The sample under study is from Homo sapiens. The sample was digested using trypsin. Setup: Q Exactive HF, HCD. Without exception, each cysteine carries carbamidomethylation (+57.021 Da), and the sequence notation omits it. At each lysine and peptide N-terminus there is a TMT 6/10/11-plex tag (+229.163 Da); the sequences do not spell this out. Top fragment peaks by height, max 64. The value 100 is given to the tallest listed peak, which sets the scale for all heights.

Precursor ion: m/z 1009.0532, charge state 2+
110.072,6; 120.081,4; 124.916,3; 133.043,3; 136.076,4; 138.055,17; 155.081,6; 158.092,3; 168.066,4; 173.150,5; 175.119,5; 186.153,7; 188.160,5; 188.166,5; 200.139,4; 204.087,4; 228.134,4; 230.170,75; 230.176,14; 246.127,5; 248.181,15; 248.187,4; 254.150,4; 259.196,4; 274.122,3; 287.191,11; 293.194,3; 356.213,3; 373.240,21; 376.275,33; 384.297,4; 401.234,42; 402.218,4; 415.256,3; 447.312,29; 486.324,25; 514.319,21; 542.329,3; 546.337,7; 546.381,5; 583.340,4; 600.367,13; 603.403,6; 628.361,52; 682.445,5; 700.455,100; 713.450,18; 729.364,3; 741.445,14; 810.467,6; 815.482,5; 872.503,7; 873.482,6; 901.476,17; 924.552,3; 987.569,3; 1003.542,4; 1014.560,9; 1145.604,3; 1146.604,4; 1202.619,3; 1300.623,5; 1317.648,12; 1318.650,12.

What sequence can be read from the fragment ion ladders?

The precursor sits at m/z 1009.0532 with charge 2+, so the neutral mass is 2016.092 Da.

The y series goes from the C-terminus, and its starting value is water plus a proton (19.018):
y1 376.275: +357.257 = K(+229.16)
y2 447.312: +71.037 = A
y3 546.381: +99.069 = V
y4 603.403: +57.022 = G
y5 700.455: +97.052 = P
y6 815.482: +115.027 = D
y7 872.503: +57.021 = G
y8 1003.542: +131.039 = M
Subtracting the last y ion from MH+: 1013.56 = residues not identified by this step

b ions in order from the N-terminus, measured from a proton (1.007):
b1 287.191: +286.184 = G with the terminal +229.16
b2 401.234: +114.043 = N
b3 514.319: +113.085 = L/I
b4 628.361: +114.042 = N
b5 741.445: +113.084 = L/I
b6 901.476: +160.031 = C(+57.02)
b7 1014.560: +113.084 = L/I
b8 1145.604: +131.044 = M
b9 1202.619: +57.015 = G
b10 1317.648: +115.029 = D

This spectrum was matched to GNINICLMGDPGVAK, which has a computed mass of 2016.090 Da. The masses do not tell L from I, so that choice is not read from the ladders.

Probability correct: 99%
Identified fragments: 376.275 y1; 447.312 y2; 546.381 y3; 603.403 y4; 700.455 y5; 815.482 y6; 872.503 y7; 1003.542 y8; 287.191 b1; 401.234 b2; 514.319 b3; 628.361 b4; 741.445 b5; 901.476 b6; 1014.560 b7; 1145.604 b8; 1202.619 b9; 1317.648 b10; 1300.623 b10-NH3; 259.196 a1; 373.240 a2; 486.324 a3; 600.367 a4; 713.450 a5; 873.482 a6; 155.081 internal PG; 200.139 internal NI-CO; 228.134 internal NI; 246.127 internal IC-CO; 254.150 internal PGV; 274.122 internal IC; 133.043 immonium C(cam); 230.170 intact tag; 1146.604 b8 isotope; 1318.650 b10 isotope